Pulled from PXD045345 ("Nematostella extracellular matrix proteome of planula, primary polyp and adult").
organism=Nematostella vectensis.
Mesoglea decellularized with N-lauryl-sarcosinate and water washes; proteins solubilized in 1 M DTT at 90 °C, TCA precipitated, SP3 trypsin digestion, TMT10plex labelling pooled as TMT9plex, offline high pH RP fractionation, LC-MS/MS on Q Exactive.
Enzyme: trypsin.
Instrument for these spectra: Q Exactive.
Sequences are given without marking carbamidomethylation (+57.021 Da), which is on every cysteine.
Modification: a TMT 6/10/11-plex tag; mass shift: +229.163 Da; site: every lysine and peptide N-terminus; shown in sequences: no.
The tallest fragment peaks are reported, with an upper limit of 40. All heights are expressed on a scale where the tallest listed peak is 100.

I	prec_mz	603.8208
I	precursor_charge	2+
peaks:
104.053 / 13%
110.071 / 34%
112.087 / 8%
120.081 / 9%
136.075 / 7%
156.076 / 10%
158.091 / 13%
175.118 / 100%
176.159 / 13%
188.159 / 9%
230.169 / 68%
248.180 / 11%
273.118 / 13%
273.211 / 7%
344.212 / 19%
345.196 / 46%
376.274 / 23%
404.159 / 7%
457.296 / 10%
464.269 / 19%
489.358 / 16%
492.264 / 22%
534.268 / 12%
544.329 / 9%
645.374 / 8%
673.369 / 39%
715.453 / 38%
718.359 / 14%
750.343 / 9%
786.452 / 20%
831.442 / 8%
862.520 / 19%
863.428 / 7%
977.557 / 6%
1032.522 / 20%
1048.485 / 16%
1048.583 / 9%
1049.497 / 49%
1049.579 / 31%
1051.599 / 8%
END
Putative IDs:
* NLSELMDR - high
Modified residues: only the fixed ones
Formula: C47[13C]4H88N13[15N]O17S
Theoretical neutral mass: 1205.6277 Da
Cleavages seen: 6 of 7
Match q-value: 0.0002
Protein: Vacuolar protein sorting-associated protein 53 homolog (NEMVEDRAFT_v1g115608, A7SEW1)
Organism: Nematostella vectensis
Neutral mass: 1205.627 Da
Residues whose order the peaks leave open: M6-D7
Interpreted peaks: 175.12 is y1, 230.17 is cleaved tag, 673.37 is b4, 786.45 is b5, 1032.52 is b7, 344.21 is b1, 273.12 is y2-NH3, 104.05 is M immonium, 158.09 is y1-NH3, 534.27 is y4, 457.30 is b2, 544.33 is b3, 750.34 is y6, 112.09 is R-NH3 immonium, 645.37 is a4, 863.43 is y7, 404.16 is y3-NH3